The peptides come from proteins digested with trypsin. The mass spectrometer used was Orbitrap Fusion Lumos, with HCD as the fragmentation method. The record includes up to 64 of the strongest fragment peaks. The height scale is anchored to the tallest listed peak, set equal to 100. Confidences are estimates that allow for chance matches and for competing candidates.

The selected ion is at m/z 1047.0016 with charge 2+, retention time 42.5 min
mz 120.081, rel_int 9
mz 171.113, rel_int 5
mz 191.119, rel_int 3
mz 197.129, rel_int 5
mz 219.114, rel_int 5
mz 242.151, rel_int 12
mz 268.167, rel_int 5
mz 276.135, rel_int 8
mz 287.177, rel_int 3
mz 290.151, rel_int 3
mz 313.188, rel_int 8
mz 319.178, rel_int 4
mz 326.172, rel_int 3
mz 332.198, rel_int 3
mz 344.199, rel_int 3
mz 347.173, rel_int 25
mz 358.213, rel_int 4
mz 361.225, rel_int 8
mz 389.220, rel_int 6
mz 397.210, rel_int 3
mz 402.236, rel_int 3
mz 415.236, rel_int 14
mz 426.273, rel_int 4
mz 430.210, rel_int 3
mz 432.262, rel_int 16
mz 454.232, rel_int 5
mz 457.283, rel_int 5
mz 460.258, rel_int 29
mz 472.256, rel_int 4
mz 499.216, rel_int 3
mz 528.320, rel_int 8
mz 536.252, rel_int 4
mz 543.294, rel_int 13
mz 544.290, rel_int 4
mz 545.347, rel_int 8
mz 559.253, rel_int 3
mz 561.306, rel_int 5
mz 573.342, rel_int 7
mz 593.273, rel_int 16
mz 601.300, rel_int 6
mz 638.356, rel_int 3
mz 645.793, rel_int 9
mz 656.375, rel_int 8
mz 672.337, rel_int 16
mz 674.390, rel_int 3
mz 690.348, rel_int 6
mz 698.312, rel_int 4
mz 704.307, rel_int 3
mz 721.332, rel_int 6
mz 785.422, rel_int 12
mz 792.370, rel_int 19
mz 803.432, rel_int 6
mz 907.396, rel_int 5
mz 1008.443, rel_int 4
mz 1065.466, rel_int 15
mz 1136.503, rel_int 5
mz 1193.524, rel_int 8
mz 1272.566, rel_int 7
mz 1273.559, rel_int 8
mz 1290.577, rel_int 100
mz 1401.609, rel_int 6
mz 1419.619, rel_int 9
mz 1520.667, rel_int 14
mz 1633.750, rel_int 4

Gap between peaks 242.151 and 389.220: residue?
The distance between the peaks is 147.069, which fits the residue mass of phenylalanine (F), 147.068.

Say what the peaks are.
* 120.081 = Imm-F
* 171.113 = b2
* 191.119 = internal AF-CO
* 219.114 = internal AF
* 242.151 = b3
* 276.135 = internal GAF
* 290.151 = internal AFA
* 332.198 = internal FAL
* 347.173 = internal GAFA
* 358.213 = y3-H2O
* 361.225 = a4
* 389.220 = b4
* 432.262 = a5
* 460.258 = b5
* 499.216 = internal PGAGTD
* 536.252 = y4
* 545.347 = a6
* 573.342 = b6
* 593.273 = y5
* 645.793 = y13++
* 656.375 = b7-H2O
* 674.390 = b7
* 704.307 = y6-NH3
* 721.332 = y6
* 785.422 = b8-H2O
* 792.370 = y7
* 803.432 = b8
* 907.396 = y8
* 1008.443 = y9
* 1065.466 = y10
* 1136.503 = y11
* 1193.524 = y12
* 1272.566 = y13-H2O
* 1273.559 = y13-NH3
* 1290.577 = y13
* 1401.609 = y14-H2O
* 1419.619 = y14
* 1520.667 = y15
* 1633.750 = y16

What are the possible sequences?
{"LGAFALTEPGAGTDAQGC(+57.02)QTK": "very strong"}